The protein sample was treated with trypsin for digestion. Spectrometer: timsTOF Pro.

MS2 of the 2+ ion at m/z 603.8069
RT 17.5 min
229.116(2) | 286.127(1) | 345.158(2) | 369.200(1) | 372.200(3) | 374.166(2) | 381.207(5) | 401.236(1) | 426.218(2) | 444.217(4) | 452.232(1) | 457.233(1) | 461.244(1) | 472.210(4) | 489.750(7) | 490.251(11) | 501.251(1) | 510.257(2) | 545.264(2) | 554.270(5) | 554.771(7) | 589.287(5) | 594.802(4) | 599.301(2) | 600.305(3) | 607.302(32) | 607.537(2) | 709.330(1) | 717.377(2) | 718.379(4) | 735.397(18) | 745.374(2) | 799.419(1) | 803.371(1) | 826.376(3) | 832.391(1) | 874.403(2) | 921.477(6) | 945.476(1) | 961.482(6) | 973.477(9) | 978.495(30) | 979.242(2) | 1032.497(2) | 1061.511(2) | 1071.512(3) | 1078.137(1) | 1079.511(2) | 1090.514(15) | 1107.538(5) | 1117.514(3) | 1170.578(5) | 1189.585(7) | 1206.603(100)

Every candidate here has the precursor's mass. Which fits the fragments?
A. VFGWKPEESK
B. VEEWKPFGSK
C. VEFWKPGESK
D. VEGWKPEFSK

D (VEGWKPEFSK). Matching b and y ions: 7 for A, 6 for B, 6 for C and 14 for D.

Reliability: very strong, 99%
What each peak is:
b2: 229.116
internal-GWK: 372.200
internal-PEF: 374.166
y3: 381.207
a4: 444.217
y7-H2O++: 452.232
y7++: 461.244
b4: 472.210
y8++: 489.750
y4: 510.257
y9-H2O++: 545.264
y9++: 554.270
y5-H2O: 589.287
parent-H2O++: 594.802
b5: 600.305
y5: 607.302
y6-H2O: 717.377
y6-NH3: 718.379
y6: 735.397
y7: 921.477
a8: 945.476
y8-NH3: 961.482
b8: 973.477
y8: 978.495
y9-NH3: 1090.514
y9: 1107.538
parent: 1206.603